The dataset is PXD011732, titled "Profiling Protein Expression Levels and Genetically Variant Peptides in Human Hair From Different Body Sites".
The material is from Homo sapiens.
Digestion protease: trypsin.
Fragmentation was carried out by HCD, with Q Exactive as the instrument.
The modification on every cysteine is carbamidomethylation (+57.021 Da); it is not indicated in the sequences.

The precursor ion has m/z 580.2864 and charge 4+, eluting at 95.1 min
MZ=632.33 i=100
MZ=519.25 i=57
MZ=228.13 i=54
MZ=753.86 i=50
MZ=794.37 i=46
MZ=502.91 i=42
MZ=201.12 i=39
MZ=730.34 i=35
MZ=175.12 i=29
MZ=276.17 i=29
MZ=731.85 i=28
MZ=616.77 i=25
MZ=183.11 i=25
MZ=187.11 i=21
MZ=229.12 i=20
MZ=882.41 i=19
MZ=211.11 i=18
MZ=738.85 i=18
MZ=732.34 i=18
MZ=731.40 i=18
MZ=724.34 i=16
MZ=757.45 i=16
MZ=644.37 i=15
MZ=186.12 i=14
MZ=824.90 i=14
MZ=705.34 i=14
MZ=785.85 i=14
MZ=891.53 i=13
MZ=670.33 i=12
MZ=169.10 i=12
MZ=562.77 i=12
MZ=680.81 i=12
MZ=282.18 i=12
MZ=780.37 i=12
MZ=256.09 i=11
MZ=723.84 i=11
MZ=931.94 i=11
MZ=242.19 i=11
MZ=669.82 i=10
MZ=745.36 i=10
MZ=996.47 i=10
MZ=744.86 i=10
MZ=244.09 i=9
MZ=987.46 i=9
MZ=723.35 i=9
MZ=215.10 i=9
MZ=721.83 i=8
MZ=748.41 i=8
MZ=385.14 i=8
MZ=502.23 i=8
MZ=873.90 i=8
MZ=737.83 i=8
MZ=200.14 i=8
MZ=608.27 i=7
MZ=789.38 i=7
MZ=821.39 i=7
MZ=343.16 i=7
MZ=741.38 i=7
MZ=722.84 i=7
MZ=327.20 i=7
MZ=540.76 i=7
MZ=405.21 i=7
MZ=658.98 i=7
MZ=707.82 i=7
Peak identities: {"y1": 175.12, "y2": 276.17, "y3": 405.21, "y4": 519.25, "y5": 632.33, "y6": 731.40, "y11++": 669.82, "y12++": 705.34, "y13++": 753.86, "y14++": 789.38, "y15++": 824.90, "y16++": 882.41, "y17++": 931.94, "y18++": 996.47, "b2": 228.13, "b3": 327.20, "b6": 670.33, "b7": 741.38, "y4-NH3": 502.23, "y13-H2O++": 744.86, "y14-H2O++": 780.37, "y16-NH3++": 873.90, "y18-H2O++": 987.46, "b2-NH3": 211.11, "a2": 200.14, "int AP": 169.10, "int VD-CO": 187.11, "int VE-CO": 201.12, "int VD": 215.10, "int VE": 229.12, "int NE": 244.09, "int NVE": 343.16, "y13-H2O++ M+1": 745.36}
Possible sequences:
* LNVEVDAAPAVDLNQVLNETR with a calcium ion in place of two protons (+37.947 Da); the site is not settled, probability 90%
Taxon: Homo sapiens